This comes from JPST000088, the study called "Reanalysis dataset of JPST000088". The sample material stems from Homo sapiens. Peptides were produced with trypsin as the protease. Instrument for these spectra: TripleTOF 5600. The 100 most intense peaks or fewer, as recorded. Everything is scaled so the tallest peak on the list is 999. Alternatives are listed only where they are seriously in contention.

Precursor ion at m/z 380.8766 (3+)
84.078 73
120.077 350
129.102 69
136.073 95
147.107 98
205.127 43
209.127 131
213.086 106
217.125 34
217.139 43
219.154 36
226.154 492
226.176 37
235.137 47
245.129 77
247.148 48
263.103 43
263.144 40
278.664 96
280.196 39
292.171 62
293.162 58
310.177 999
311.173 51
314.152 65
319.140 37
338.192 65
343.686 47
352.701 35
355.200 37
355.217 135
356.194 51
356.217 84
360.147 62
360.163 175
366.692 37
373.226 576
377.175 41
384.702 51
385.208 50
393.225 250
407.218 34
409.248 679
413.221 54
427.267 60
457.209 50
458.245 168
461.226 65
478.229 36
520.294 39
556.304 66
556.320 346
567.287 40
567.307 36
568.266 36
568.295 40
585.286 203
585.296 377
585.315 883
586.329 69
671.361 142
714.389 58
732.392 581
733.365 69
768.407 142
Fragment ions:
129.102 y1-H2O
205.127 y3++
209.127 b2-NH3
226.154 b2
245.129 internal-PF
247.148 internal-FV
263.103 internal-DF
278.664 y4++
293.162 b5++
310.177 y2
355.217 b3-H2O
356.194 b3-NH3
366.692 b6++
373.226 b3
384.702 y6++
407.218 b7-H2O++
409.248 y3
457.209 internal-PFPD
458.245 y7++
556.320 y4
567.287 b5-H2O
585.296 b5
768.407 y6
Ranking:
1. KPFPDFVYK - secure
Elemental formula: C58H81N11O13; Precursor error: +5.6 ppm; Taxon: Homo sapiens; Precursor neutral mass: 1139.608 Da; Residues whose order the peaks leave open: K1-P2, P4-D5, Y8-K9